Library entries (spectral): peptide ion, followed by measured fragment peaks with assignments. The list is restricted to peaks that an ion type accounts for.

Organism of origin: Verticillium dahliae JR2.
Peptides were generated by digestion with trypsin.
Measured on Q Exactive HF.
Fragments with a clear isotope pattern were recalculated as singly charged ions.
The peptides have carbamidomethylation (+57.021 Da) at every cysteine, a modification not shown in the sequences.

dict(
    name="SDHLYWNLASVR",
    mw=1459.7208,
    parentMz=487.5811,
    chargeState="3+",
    peak_mz=np.array([110.072, 136.076, 158.093, 159.092, 159.113, 175.120, 187.108, 257.161, 274.188, 322.114, 340.126, 361.219, 432.257, 453.210, 545.341, 588.278, 616.275, 659.384, 802.347, 916.401]),
    relInt=np.array([124, 187, 99, 482, 107, 388, 86, 89, 73, 125, 341, 639, 999, 363, 383, 40, 285, 122, 62, 138]),
    assignment=["imm. H", "imm. Y", "y(1)-17", "imm. W", "internal SV-28", "y(1)", "internal SV", "y(2)-17", "y(2)", "b(3)-18", "b(3)", "y(3)", "y(4)", "b(4)", "y(5)", "a(5)", "b(5)", "y(6)", "b(6)", "b(7)"]
)
ID confidence: 0.99

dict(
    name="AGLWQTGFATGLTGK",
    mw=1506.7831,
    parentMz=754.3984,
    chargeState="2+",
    peak_mz=np.array([120.081, 129.103, 147.114, 159.092, 204.135, 242.150, 276.134, 300.171, 305.182, 315.146, 400.235, 428.230, 475.286, 529.281, 576.336, 647.377, 794.444, 851.463, 934.503, 952.510, 1063.541, 1080.578, 1266.646]),
    relInt=np.array([139, 110, 51, 999, 127, 173, 50, 81, 283, 168, 93, 135, 166, 46, 255, 199, 92, 530, 46, 801, 434, 353, 48]),
    assignment=["imm. F", "y(1)-18", "y(1)", "imm. W", "y(2)", "b(3)", "internal GFA", "internal LW", "y(3)", "internal WQ", "a(4)", "b(4)", "y(5)", "internal LWQT", "y(6)", "y(7)", "y(8)", "y(9)", "y(10)-18", "y(10)", "y(11)-17", "y(11)", "y(12)"]
)
ID confidence: 0.99

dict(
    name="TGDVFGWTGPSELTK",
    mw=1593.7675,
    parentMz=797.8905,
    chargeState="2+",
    peak_mz=np.array([120.081, 129.103, 131.082, 147.113, 159.077, 159.092, 219.149, 247.146, 248.161, 256.094, 274.104, 345.178, 361.245, 373.172, 502.229, 559.248, 674.371, 713.384, 731.394, 814.432, 832.444, 1018.518, 1075.542, 1204.599, 1222.611]),
    relInt=np.array([134, 82, 30, 58, 104, 78, 29, 31, 70, 50, 999, 245, 72, 151, 31, 26, 176, 49, 487, 27, 574, 270, 783, 63, 598]),
    assignment=["imm. F", "y(1)-18", "a(2)", "y(1)", "b(2)", "imm. W", "internal VF-28", "internal VF", "y(2)", "b(3)-18", "b(3)", "a(4)", "y(3)", "b(4)", "b(5)-18", "b(6)-18", "y(6)", "y(7)-18", "y(7)", "y(8)-18", "y(8)", "y(9)", "y(10)", "y(11)-18", "y(11)"]
)
ID confidence: 0.99

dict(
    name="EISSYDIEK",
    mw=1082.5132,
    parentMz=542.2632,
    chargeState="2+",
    peak_mz=np.array([84.045, 84.082, 86.097, 102.055, 129.103, 130.086, 136.076, 147.077, 147.113, 157.061, 175.071, 201.123, 215.139, 225.124, 229.118, 243.135, 258.145, 276.156, 279.097, 312.156, 366.130, 389.240, 453.162, 504.268, 667.331, 754.364, 841.394]),
    relInt=np.array([111, 102, 399, 119, 157, 79, 163, 140, 162, 58, 111, 67, 999, 141, 32, 117, 184, 247, 74, 125, 131, 223, 287, 300, 425, 320, 697]),
    assignment=["imm. E-18", "imm. K-17", "imm. L/I", "a(1)", "y(1)-18", "y(1)-17", "imm. Y", "internal SS-28", "y(1)", "internal SS-18", "internal SS", "internal IS", "a(2)", "b(2)-18", "internal DI", "b(2)", "y(2)-18", "y(2)", "internal YD", "b(3)-18", "internal SYD", "y(3)", "internal SSYD", "y(4)", "y(5)", "y(6)", "y(7)"]
)
ID confidence: 0.99